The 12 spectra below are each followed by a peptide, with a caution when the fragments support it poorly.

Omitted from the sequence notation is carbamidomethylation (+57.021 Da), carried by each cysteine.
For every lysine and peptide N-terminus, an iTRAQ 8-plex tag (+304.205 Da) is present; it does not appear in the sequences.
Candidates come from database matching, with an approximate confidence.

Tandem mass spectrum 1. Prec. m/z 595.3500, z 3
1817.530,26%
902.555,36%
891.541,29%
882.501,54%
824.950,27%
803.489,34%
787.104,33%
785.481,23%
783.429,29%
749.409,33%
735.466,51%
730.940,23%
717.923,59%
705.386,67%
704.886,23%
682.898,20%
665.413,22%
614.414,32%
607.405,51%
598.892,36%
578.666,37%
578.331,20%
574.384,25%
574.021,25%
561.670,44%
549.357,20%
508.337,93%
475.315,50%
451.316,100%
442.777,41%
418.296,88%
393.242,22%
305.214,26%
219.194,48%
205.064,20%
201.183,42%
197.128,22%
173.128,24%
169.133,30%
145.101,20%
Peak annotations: y1 +K = 451.316, y2 +G = 508.337, y3 +V = 607.405, y5 +GA = 735.466, y6 +M(ox) = 882.501, b2 +AV = 475.315, b3 +V = 574.384, b5 +QT = 803.489, b6 +V = 902.555, b5-H2O = 785.481, prec-CH4SO+++ = 574.021, intact tag = 305.214
What it could be: {"AVVQTVM(ox)GAVGK": "very strong, 99%"}

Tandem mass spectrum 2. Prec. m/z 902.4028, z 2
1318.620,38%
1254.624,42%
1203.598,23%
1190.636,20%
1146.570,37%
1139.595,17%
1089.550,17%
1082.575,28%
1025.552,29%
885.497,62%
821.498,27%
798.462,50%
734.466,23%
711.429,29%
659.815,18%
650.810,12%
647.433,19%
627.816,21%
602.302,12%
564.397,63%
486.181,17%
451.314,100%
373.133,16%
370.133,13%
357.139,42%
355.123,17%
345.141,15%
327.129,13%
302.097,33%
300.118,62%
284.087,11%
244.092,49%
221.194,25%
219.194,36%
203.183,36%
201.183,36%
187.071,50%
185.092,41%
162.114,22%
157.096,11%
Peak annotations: y1 +K = 451.314, y2 +L = 564.397, y3 +M(ox) = 711.429, y4 +S = 798.462, y5 +S = 885.497, y3-CH4SO = 647.433, y4-CH4SO = 734.466, y5-CH4SO = 821.498
What it could be: {"T(ph)HES(ph)SSM(ox)LK": "strong, 85%", "T(ph)HESS(ph)SM(ox)LK": "very weak, 5%", "THES(ph)S(ph)SM(ox)LK": "very weak, 5%"}

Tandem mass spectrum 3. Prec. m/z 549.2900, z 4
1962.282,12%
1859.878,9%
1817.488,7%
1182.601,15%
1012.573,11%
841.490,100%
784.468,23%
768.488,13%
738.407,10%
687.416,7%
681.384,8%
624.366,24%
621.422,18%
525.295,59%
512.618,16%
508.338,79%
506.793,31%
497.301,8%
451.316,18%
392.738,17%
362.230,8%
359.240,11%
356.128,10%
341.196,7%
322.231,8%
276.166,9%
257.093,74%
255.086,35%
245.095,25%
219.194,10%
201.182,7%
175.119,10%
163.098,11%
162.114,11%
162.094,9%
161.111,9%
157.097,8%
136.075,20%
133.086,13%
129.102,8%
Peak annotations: y1 +K = 451.316, y2 +G = 508.338, y3 +I = 621.422, y4 +F = 768.488, y6 +PM(ox) = 1012.573, y6++ = 506.793, b1 +G = 362.230, b2 +Y = 525.295, b3 +V = 624.366, b4 +G = 681.384, b5 +G = 738.407, b9 = 1182.601, a2 = 497.301, int. VG-CO = 129.102, int. VG = 157.097, int. PM(ox) = 245.095, imm. Y = 136.075
What it could be: {"GYVGGESVEPM(ox)FIGK": "moderate, 75%", "GYVGGESVEP(ox)MFIGK": "very weak, 15%"}

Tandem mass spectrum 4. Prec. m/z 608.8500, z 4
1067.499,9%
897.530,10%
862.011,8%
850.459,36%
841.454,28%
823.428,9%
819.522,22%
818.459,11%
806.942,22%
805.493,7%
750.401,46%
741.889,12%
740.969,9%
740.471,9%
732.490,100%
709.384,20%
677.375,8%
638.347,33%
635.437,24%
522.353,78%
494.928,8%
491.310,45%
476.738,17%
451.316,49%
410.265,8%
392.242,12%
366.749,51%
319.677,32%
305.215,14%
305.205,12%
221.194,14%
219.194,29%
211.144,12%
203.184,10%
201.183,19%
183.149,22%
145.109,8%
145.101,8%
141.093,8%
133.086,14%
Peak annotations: y1 +K = 451.316, y2 +A = 522.353, y3 +L = 635.437, y4 +P = 732.490, y4++ = 366.749, y5 +S = 819.522, y5++ = 410.265, y8++ +DKL = 740.471, y10++ +NE = 862.011, y11++ +A = 897.530, b1 +S = 392.242, b2 +V = 491.310, b3 +M(ox) = 638.347, b4 +A = 709.384, b5 +N = 823.428, b7 +ED = 1067.499, b8++ +K = 750.401, b9++ +L = 806.942, b10++ +S = 850.459, b8-NH3++ = 741.889, b10-H2O++ = 841.454, int. PL-CO = 183.149, int. PL = 211.144, int. EDK = 677.375, intact tag = 305.215, y8++ 13C = 740.969
What it could be: {"SVM(ox)ANEDKLSPLAK selected as M+1": "very strong, 99%"}

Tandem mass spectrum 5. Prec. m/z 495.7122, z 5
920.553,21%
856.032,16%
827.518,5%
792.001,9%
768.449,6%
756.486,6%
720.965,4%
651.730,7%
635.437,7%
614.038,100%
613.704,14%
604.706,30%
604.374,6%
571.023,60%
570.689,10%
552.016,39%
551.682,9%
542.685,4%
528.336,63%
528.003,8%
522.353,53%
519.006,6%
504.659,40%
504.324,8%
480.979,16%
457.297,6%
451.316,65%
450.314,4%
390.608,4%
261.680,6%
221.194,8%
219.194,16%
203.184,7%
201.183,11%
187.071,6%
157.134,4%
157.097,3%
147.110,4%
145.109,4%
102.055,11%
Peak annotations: y1 +K = 451.316, y2 +A = 522.353, y2++ = 261.680, y3 +L = 635.437, b2+++ +KK = 390.608, b4+++ +AE = 457.297, b5++ +A = 720.965, b5+++ = 480.979, b6++ +A = 756.486, b6+++ = 504.659, b7++ +A = 792.001, b7+++ = 528.336, b8++ +A = 827.518, b8+++ = 552.016, b9++ +G = 856.032, b9+++ = 571.023, b10++ +E = 920.553, b10+++ = 614.038, b11+++ +L = 651.730, int. GE = 187.071, imm. E = 102.055
What it could be: {"KKAEAAAAGELAK": "very strong, 99%"}

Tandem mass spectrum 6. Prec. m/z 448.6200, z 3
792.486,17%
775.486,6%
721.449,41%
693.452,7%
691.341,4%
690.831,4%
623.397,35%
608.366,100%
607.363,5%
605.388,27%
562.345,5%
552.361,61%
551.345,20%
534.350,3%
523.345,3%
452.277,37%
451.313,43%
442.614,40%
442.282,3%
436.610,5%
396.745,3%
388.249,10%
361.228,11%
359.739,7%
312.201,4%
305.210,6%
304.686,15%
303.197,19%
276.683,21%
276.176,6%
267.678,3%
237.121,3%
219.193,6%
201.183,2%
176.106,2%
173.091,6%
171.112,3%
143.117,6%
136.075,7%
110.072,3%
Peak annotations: y1 +K = 451.313, y2 +T = 552.361, y2++ = 276.683, y3 +A = 623.397, y3++ = 312.201, b1 +F = 452.277, b2 +V = 551.345, b3 +G = 608.366, b4 +L = 721.449, b5 +A = 792.486, y2-H2O = 534.350, y2-H2O++ = 267.678, y3-H2O = 605.388, y3-H2O++ = 303.197, y4-H2O++ = 359.739, y5-H2O = 775.486, y5-H2O++ = 388.249, a2 = 523.345, a4 = 693.452, prec-H2O+++ = 442.614, int. GL-CO = 143.117, int. GL = 171.112, int. AT = 173.091, intact tag = 305.210
What it could be: {"FVGLATK": "very strong, 99%"}

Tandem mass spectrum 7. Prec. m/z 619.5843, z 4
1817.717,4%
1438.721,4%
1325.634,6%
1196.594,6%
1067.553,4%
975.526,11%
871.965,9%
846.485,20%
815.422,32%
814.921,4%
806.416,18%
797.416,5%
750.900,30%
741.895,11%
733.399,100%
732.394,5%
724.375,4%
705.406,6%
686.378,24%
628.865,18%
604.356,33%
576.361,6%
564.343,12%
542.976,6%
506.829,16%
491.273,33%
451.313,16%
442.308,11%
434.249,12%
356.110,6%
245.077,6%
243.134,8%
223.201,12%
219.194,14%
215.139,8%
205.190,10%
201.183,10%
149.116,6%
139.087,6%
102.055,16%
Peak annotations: y1 +K = 451.313, y2++ +K = 442.308, y3++ +E = 506.829, y4++ +D = 564.343, y5++ +E = 628.865, y6++ +D = 686.378, y7++ +E = 750.900, y8++ +E = 815.422, y9++ +I = 871.965, b1 +E = 434.249, b2 +G = 491.273, b3 +L = 604.356, b4 +E = 733.399, b5 +I = 846.485, b6 +E = 975.526, y7-H2O++ = 741.895, y8-H2O++ = 806.416, a3 = 576.361, a4 = 705.406, int. LE-CO = 215.139, int. LE = 243.134, int. ED = 245.077, imm. E = 102.055
What it could be: {"EGLEIEEDEDEKK": "very strong, 99%"}

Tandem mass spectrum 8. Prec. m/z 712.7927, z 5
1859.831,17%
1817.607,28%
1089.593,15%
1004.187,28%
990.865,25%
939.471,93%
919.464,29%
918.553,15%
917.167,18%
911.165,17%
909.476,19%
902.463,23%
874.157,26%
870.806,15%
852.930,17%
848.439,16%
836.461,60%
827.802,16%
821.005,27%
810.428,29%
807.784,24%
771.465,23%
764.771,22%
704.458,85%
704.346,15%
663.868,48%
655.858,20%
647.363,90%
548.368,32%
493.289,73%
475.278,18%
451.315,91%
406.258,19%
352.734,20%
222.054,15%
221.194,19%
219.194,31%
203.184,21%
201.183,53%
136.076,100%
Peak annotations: none
What it could be: no reliable match

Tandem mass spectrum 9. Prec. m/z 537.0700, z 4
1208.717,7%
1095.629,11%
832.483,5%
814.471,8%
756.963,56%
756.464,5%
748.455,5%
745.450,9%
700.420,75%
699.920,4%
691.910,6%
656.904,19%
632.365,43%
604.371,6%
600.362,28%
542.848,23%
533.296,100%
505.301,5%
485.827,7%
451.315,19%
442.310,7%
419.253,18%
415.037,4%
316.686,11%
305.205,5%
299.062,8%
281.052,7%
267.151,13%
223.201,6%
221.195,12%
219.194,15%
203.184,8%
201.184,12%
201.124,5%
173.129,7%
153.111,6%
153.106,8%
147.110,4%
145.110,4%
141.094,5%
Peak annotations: y1 +K = 451.315, y2++ +K = 442.310, y3++ +S = 485.827, y4++ +N = 542.848, y5++ +D = 600.362, y6++ +L = 656.904, y7++ +S = 700.420, y8++ +L = 756.963, b1 +N = 419.253, b2 +N = 533.296, b3 +V = 632.365, b4 +L = 745.450, b5 +S = 832.483, y7-NH3++ = 691.910, y8-NH3++ = 748.455, b5-H2O = 814.471, a2 = 505.301, a3 = 604.371, int. LS-CO = 173.129, int. LS = 201.124
What it could be: {"NNVLSLDNSKK selected as M+1": "very strong, 99%"}

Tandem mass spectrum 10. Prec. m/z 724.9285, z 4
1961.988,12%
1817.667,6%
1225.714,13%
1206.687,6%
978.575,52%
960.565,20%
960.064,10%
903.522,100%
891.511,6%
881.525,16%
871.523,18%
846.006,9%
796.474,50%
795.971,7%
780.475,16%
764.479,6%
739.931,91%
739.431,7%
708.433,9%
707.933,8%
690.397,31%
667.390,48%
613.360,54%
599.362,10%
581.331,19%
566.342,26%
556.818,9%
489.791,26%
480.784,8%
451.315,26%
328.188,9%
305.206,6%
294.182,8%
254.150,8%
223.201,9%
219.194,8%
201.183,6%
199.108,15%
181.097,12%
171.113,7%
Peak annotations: y1 +K = 451.315, y2 +D = 566.342, y3 +T = 667.390, y4 +L = 780.475, y5 +T = 881.525, y6 +P = 978.575, y6++ = 489.791, y8 +DL = 1206.687, b4++ = 556.818, b5 +L = 1225.714, b5++ = 613.360, b7++ +PG = 690.397, b8++ +V = 739.931, b9++ +I = 796.474, b10++ +V = 846.006, b11++ +D = 903.522, b12++ +L = 960.064, y6-H2O = 960.565, y6-H2O++ = 480.784, int. PT-CO = 171.113, int. PT-H2O = 181.097, int. PT = 199.108, int. PGV = 254.150, int. IVD = 328.188, int. PGVIVD = 581.331
What it could be: {"KNM(ox)NLPGVIVDLPTLTDK": "very strong, 99%"}

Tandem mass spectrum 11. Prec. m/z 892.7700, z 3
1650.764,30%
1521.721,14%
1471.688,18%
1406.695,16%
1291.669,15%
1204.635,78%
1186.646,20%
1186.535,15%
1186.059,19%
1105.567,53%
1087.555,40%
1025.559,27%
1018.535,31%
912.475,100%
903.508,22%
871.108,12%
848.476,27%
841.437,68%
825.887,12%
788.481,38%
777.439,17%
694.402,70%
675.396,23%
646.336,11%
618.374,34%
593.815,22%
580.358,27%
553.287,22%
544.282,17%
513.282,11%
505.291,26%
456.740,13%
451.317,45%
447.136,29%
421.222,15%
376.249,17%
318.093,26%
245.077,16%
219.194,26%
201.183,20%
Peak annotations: y1 +K = 451.317, y2 +E = 580.358, y3 +N = 694.402, y4 +M(ox) = 841.437, y4++ = 421.222, y5 +A = 912.475, y5++ = 456.740, y6 +L = 1025.559, y6++ = 513.282, y10 = 1471.688, b1 +A = 376.249, b2 +E = 505.291, b3 +L = 618.374, b4 +G = 675.396, b5 +L = 788.481, b6 +D = 903.508, b7 +D = 1018.535, b8 +S = 1105.567, b9 +V = 1204.635, b10 +S = 1291.669, b11 +D = 1406.695, b12 +D = 1521.721, b13 +E = 1650.764, y4-CH4SO = 777.439, y5-CH4SO = 848.476, b8-H2O = 1087.555, prec-CH4SO+++ = 871.108, int. DE = 245.077, int. DDS = 318.093, int. SDDE = 447.136
What it could be: {"AELGLDDSVSDDELAM(ox)NEK selected as M+1": "very strong, 99%"}

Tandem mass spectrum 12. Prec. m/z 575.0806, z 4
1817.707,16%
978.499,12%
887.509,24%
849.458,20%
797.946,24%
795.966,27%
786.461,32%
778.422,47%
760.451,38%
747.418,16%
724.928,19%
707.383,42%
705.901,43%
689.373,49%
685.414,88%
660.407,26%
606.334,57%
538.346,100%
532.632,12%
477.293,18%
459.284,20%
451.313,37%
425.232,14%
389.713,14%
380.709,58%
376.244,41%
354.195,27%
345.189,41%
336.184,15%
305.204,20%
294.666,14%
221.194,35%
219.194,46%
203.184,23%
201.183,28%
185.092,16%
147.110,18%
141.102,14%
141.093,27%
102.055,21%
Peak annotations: y1 +K = 451.313, y2 +S = 538.346, y3 +F = 685.414, y4 +T = 786.461, y5 +T = 887.509, y6++ +K = 660.407, y7++ +E = 724.928, y8++ +A = 760.451, y9++ +A = 795.966, b1 +A = 376.244, b2 +T = 477.293, b3 +E = 606.334, b4 +T = 707.383, b5 +A = 778.422, b6 +A = 849.458, b7 +E = 978.499, b8++ +K = 705.901, b2-H2O = 459.284, b4-H2O = 689.373, b9-H2O++ = 747.418, b10-H2O++ = 797.946, imm. E = 102.055
What it could be: {"ATETAAEKTTFSK": "very strong, 99%"}

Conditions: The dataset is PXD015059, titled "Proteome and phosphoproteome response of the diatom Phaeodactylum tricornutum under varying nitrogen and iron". Source organism: Phaeodactylum tricornutum. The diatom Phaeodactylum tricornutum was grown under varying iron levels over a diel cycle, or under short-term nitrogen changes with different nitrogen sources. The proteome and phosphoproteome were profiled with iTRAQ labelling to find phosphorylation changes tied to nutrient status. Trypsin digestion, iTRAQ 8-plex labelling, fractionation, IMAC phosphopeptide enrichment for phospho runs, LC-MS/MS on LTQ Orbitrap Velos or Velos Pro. Measured on LTQ Orbitrap Velos.